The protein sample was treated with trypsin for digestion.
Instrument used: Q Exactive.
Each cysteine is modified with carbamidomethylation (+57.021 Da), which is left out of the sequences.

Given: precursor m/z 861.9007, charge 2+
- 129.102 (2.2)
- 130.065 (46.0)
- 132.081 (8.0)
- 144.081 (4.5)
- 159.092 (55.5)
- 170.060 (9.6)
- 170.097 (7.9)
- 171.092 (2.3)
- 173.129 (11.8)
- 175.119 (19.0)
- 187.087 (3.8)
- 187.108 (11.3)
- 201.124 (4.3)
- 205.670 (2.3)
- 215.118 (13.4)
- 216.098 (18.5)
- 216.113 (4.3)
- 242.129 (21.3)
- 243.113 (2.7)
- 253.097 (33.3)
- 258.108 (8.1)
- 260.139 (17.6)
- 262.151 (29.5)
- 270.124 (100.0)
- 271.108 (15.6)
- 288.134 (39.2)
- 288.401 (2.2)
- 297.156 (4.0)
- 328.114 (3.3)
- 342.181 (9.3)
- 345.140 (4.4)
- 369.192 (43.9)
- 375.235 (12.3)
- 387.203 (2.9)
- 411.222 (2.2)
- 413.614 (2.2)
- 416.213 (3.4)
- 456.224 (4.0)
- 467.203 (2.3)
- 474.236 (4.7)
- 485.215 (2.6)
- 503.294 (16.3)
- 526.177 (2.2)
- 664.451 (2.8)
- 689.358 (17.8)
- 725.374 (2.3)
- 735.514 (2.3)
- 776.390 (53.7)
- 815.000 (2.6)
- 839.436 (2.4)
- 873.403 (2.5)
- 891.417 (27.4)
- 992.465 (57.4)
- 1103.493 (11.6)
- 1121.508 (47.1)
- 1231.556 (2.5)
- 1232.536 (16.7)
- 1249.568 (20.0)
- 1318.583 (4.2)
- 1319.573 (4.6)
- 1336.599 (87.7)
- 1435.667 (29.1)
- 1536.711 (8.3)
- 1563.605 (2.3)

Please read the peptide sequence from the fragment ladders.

For the precursor at m/z 861.9007 in charge state 2+, the neutral mass is 1721.787 Da.

y series (read from the C-terminus; start 19.018, water plus a proton):
y1 175.119: +156.101 = R
y2 262.151: +87.032 = S
y3 375.235: +113.084 = L/I
y4 503.294: +128.059 = Q
y? 689.358: +186.064 = a gap that fits W, or A + D, or E + G (order open)
y? 776.390: +87.032 = S
y? 891.417: +115.027 = D
y? 992.465: +101.048 = T
y? 1121.508: +129.043 = E
y? 1249.568: +128.060 = Q
y? 1336.599: +87.031 = S
y? 1435.667: +99.068 = V
y? 1536.711: +101.044 = T
Interval from the last y ion to the full peptide (MH+): 186.08 = W

Beginning at a proton (1.007), read the b ions from the N-terminus:
b2 288.134: +287.127 = a gap that fits M + R, or T + W (order open)
b3 387.203: +99.069 = V
b4 474.236: +87.033 = S

Result: WTVSQETDS[186.064 Da]QLSR, incomplete where a mass is shown. Mass does not tell L from I, so L stands for either.

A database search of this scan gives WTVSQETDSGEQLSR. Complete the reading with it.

186.064 Da is GE, whose residues add up to 186.064.
Total: 1721.786 Da calculated, 1721.787 Da from the precursor.

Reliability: 99%
Interpreted peaks:
- 270.124: b(2)-H2O
- 1336.599: y(12)
- 992.465: y(9)
- 159.092: Imm-W
- 776.390: y(7)
- 1121.508: y(10)
- 369.192: b(3)-H2O
- 288.134: b(2)
- 262.151: y(2)
- 1435.667: y(13)
- 891.417: y(8)
- 1249.568: y(11)
- 175.119: y(1)
- 216.098: internal SQ
- 689.358: y(6)
- 260.139: a(2)
- 1232.536: y(11)-NH3
- 503.294: y(4)
- 375.235: y(3)
- 173.129: internal TV-CO
- 1103.493: y(10)-H2O
- 187.108: internal VS
- 1536.711: y(14)
- 258.108: internal QE
- 474.236: b(4)
- 1319.573: y(12)-NH3
- 345.140: internal SQE
- 201.124: internal TV
- 1318.583: y(12)-H2O
- 456.224: b(4)-H2O
- 416.213: internal TVSQ
- 387.203: b(3)
- 873.403: y(8)-H2O
- 1231.556: y(11)-H2O